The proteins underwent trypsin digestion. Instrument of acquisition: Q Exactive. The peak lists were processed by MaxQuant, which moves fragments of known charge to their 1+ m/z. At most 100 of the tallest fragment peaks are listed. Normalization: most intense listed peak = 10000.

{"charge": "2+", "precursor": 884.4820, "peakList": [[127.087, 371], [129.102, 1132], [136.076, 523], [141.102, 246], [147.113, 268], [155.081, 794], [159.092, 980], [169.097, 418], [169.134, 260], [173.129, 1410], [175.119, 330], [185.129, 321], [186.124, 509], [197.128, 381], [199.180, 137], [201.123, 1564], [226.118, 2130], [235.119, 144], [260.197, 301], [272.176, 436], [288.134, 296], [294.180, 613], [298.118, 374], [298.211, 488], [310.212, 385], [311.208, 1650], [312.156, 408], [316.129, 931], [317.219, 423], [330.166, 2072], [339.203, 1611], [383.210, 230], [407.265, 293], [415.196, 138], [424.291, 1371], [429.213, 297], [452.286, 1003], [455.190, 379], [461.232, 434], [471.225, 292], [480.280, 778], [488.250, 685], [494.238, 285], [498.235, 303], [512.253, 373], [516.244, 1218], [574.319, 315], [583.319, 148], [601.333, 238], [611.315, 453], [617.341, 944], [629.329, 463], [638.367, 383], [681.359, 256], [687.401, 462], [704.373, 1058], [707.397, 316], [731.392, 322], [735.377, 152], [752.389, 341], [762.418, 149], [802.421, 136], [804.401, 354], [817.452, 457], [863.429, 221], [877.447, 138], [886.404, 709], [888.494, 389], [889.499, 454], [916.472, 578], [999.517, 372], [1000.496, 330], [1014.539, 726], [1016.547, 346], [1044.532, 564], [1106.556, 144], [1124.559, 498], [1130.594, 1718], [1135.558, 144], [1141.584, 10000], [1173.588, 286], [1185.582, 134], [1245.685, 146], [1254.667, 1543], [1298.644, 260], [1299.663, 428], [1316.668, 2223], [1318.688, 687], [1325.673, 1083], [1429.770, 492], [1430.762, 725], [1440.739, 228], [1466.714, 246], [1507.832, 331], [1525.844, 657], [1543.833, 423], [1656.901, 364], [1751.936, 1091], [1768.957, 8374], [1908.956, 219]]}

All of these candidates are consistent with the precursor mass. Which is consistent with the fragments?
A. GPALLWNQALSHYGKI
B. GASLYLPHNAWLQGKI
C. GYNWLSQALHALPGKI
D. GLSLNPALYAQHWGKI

Selected: A, GPALLWNQALSHYGKI. Matching b and y ions: 16 for A, 2 for B, 2 for C and 2 for D.

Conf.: 0.99
Matched peaks: y(2) +KI 260.20 | y(3) +G 317.22 | y(4) +Y 480.28 | y(5) +H 617.34 | y(6) +S 704.37 | y(7) +L 817.45 | y(8) +A 888.49 | y(9) +Q 1016.55 | y(10) +N 1130.59 | y(11) +W 1316.67 | y(12) +L 1429.77 | b(2) +GP 155.08 | b(3) +A 226.12 | b(4) +L 339.20 | b(5) +L 452.29 | b(6) +W 638.37 | y(9)-NH3 999.52 | b(7)-NH3 735.38 | a(2) 127.09 | a(4) 311.21 | a(5) 424.29 | int(ALL) 298.21 | Y immonium 136.08 | W immonium 159.09 | y(12) iso1 1430.76